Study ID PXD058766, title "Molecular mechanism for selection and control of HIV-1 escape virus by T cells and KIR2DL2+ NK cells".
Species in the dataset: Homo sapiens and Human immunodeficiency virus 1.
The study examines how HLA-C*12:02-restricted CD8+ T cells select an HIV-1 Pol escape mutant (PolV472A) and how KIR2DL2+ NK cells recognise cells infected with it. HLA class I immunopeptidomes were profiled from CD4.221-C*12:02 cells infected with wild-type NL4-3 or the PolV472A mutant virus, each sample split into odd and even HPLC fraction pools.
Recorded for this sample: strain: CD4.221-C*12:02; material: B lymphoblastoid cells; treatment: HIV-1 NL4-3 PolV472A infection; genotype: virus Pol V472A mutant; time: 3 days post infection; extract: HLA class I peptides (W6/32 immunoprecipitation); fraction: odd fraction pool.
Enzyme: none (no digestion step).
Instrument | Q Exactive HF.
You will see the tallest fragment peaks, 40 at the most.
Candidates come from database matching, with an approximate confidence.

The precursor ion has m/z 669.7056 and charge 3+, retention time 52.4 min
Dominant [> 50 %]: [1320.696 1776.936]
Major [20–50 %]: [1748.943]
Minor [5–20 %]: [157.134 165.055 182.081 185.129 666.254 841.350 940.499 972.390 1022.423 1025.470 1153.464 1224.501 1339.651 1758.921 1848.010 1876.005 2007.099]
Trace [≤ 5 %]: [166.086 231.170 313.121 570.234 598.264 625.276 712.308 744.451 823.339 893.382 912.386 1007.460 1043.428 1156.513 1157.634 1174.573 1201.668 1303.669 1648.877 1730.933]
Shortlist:
1. FAQRLKTLQDKDGFGAVL (very likely)
Chemical formula: C91H147N25O26
Monoisotopic mass: 2006.0949 Da
Precursor error: +0.0 ppm
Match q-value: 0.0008
Protein match: Unconventional myosin-Ig (MYO1G, B0I1T2)
Protein positions: 853-870
Precursor neutral mass: 2006.095 Da
Order not fixed by the main ion series: F1-K6, T7-D10, K11-F14, G15-A16
Ions assigned: y2 +VL = 231.170, b6 = 744.451, b10 = 1201.668, b14 = 1648.877, b16 +GA = 1776.936, b17 +V = 1876.005, b16-18 = 1758.921, a16 = 1748.943, a17 = 1848.010, parent = 2007.099
Probable co-eluting peptide: IAMENIHSEMY, 2+, precursor 669.30. Ions: y1 = 182.081, b2 = 185.129, y2 = 313.121, y5 = 666.254, y7 = 893.382, y8 = 1022.423, b9 = 1025.470, y9 = 1153.464, b10 = 1156.513, y10 = 1224.501